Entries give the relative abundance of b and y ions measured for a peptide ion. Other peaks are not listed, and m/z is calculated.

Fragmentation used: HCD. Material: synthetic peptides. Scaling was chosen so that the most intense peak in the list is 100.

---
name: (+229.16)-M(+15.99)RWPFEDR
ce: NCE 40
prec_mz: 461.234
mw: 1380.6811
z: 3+
mz: [175.119, 267.157, 290.146, 332.158, 419.188, 503.249, 566.257, 663.310, 849.389]
y: [100.0, 3.0, 46.0, 10.0, 19.0, 16.0, 39.0, 71.0, 16.0]
annotation: ["y1", "b2++", "y2", "y5++", "y3", "y7++", "y4", "y5", "y6"]

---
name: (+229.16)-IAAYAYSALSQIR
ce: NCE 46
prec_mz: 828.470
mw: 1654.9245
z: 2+
mz: [175.119, 288.203, 343.254, 414.291, 416.262, 485.328, 503.294, 616.378, 648.392, 687.415, 719.429, 774.447, 882.492, 937.510, 969.524, 1008.547, 1040.561, 1153.646, 1171.611, 1242.648, 1313.685]
y: [60.0, 11.0, 100.0, 70.0, 6.0, 67.0, 8.0, 5.0, 61.0, 5.0, 63.0, 6.0, 15.0, 6.0, 12.0, 7.0, 3.0, 1.0, 3.0, 4.0, 8.0]
annotation: ["y1", "y2", "b1", "b2", "y3", "b3", "y4", "y5", "b4", "y6", "b5", "y7", "b6", "y8", "b7", "y9", "b8", "b9", "y10", "y11", "y12"]

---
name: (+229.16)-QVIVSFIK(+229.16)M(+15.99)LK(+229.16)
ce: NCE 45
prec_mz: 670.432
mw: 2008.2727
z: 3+
mz: [120.081, 358.229, 376.276, 457.297, 489.360, 570.381, 669.450, 687.450, 756.482, 903.550, 1016.634, 1634.012]
y: [17.0, 100.0, 41.0, 75.0, 22.0, 55.0, 36.0, 9.0, 28.0, 13.0, 12.0, 3.0]
annotation: ["Imm-F", "b1", "y1", "b2", "y2", "b3", "b4", "b8++", "b5", "b6", "b7", "b10"]

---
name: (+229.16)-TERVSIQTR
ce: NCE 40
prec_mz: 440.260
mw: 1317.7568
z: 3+
mz: [175.119, 276.167, 308.684, 331.218, 358.219, 401.735, 404.225, 430.259, 458.277, 460.260, 494.780, 517.309, 522.306, 572.830, 604.341, 703.410, 802.462, 915.546]
y: [100.0, 23.0, 68.0, 31.0, 7.0, 48.0, 68.0, 50.0, 36.0, 45.0, 9.0, 35.0, 41.0, 22.0, 73.0, 27.0, 2.0, 2.0]
annotation: ["y1", "y2", "b3++", "b1", "b4++", "b5++", "y3", "y7++", "b6++", "b2", "y8++", "y4", "b7++", "b8++", "y5", "y6", "b5", "b6"]

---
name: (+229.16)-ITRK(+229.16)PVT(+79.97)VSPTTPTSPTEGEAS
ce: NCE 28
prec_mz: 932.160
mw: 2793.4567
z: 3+
mz: [106.050, 177.087, 343.254, 479.334, 577.395, 667.902, 690.294, 717.436, 760.952, 777.326, 860.002, 910.526, 975.427, 1009.576, 1053.092, 1101.619, 1245.174, 1309.696, 1520.897]
y: [5.0, 22.0, 8.0, 21.0, 15.0, 14.0, 12.0, 38.0, 100.0, 3.0, 86.0, 100.0, 8.0, 46.0, 91.0, 3.0, 15.0, 11.0, 15.0]
annotation: ["y1", "y2", "b1", "b4++", "b6++", "b7++", "y7", "b8++", "b9++", "y8", "b11++", "b12++", "y10", "b14++", "b15++", "b16++", "b19++", "b20++", "b9"]

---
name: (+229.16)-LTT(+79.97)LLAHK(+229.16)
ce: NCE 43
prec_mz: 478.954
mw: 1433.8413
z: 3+
mz: [257.171, 292.690, 343.254, 349.232, 376.276, 444.302, 513.335, 584.372, 697.456]
y: [66.0, 11.0, 25.0, 2.0, 100.0, 10.0, 45.0, 24.0, 5.0]
annotation: ["y2++", "y3++", "b1", "y4++", "y1", "b2", "y2", "y3", "y4"]

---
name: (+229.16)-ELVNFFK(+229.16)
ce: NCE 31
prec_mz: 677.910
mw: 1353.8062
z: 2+
mz: [359.213, 376.276, 472.297, 523.344, 571.365, 670.413, 685.408, 784.456, 832.477, 883.524, 979.545, 996.608]
y: [94.0, 47.0, 78.0, 58.0, 84.0, 47.0, 54.0, 100.0, 45.0, 63.0, 28.0, 62.0]
annotation: ["b1", "y1", "b2", "y2", "b3", "y3", "b4", "y4", "b5", "y5", "b6", "y6"]